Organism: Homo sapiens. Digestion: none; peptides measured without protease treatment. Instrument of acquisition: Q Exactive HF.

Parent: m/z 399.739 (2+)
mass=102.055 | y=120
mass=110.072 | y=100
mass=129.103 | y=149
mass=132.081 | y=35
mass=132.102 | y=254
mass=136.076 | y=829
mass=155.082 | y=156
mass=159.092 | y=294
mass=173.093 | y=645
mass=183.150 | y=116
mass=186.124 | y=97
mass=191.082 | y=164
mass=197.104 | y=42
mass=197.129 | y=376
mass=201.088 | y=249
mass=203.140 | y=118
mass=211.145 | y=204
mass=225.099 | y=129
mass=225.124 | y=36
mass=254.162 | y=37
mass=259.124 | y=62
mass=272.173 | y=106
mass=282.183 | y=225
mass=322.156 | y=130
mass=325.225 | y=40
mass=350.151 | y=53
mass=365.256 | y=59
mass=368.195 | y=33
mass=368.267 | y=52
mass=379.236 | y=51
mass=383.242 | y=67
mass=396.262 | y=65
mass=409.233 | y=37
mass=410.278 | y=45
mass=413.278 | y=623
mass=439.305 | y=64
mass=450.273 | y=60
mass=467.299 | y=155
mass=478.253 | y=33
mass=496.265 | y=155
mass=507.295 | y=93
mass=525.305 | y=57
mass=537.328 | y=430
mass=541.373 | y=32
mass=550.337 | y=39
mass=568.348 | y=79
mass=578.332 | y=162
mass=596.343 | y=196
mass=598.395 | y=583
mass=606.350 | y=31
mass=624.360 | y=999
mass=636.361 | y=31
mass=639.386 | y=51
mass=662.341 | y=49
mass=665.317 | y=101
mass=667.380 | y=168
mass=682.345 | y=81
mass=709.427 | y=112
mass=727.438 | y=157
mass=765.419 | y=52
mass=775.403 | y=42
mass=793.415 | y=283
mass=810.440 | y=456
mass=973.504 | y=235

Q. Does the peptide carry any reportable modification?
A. None.

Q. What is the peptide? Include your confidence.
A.
* AEGKPLAL 99%

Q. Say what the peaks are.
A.
m/z 132.10: y1 +L
m/z 203.14: y2 +A
m/z 413.28: y4 +PL
m/z 541.37: y5 +K
m/z 598.40: y6 +G
m/z 727.44: y7 +E
m/z 201.09: b2 +AE
m/z 596.34: b6
m/z 667.38: b7 +A
m/z 709.43: y7-H2O
m/z 368.20: b4-H2O
m/z 578.33: b6-H2O
m/z 173.09: a2
m/z 568.35: a6
m/z 639.39: a7
m/z 282.18: PLA internal
m/z 396.26: GKPL internal
m/z 410.28: KPLA internal
m/z 102.06: E immonium

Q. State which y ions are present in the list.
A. y1, y2, y4, y5, y6 and y7.